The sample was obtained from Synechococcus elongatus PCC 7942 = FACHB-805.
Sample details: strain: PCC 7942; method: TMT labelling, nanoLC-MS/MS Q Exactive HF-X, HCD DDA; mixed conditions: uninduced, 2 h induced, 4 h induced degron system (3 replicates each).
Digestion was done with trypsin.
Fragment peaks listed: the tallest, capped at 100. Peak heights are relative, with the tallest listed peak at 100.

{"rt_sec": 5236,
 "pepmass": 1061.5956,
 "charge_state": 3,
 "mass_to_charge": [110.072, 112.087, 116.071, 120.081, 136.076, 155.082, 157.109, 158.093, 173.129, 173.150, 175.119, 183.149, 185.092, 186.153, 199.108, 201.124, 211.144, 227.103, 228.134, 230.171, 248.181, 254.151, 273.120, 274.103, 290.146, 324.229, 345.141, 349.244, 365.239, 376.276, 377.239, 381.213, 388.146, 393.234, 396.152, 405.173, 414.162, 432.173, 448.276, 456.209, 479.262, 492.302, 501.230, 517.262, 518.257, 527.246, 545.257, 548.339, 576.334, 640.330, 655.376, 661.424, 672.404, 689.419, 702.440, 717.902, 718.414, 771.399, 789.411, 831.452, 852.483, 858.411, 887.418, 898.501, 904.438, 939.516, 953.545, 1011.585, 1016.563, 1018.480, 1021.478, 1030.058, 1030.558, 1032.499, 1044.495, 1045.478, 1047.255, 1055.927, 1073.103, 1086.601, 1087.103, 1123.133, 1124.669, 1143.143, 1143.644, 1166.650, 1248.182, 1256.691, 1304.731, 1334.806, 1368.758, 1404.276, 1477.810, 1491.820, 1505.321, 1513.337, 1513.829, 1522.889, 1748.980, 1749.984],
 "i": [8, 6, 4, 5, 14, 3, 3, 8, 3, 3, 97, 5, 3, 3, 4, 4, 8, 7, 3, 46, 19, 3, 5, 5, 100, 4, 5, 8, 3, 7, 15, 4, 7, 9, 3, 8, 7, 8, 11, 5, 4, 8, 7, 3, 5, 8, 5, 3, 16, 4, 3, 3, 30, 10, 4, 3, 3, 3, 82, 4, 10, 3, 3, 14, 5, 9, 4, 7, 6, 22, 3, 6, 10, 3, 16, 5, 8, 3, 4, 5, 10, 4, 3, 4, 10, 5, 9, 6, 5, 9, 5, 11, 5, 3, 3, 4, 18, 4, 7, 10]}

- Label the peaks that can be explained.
  175.119 [y1+], 672.404 [y6+], 898.501 [y8+], 1011.585 [y9+], 1124.669 [y10+], 1334.806 [y12+], 1522.889 [y14+], 1748.980 [y16+], 377.239 [b1+], 448.276 [b2+], 576.334 [b3+], 689.419 [b4+], 852.483 [b5+], 939.516 [b6+], 717.902 [b10++], 1030.058 [b16++], 1086.601 [b17++], 1143.143 [b18++], 157.109 [y1-H2O+], 158.093 [y1-NH3+], 655.376 [y6-NH3+], 1513.829 [b11-H2O+], 349.244 [a1+], 548.339 [a3+], 661.424 [a4+], 1055.927 [parent-NH3+++], 324.229 [PLI internal], 112.087 [immonium R-NH3], 120.081 [immonium F], 136.076 [immonium Y], 230.171 [tag ion], 1030.558 [b16++ M+1], 1087.103 [b17++ M+1], 1749.984 [y16+ M+1]

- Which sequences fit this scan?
  [TMT6plex]-FAQLYSPLERPESTPLILPEPSLTVR
Match confidence: secure

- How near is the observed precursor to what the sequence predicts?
  The computed m/z is 1061.5936; the error is therefore +1.9 ppm.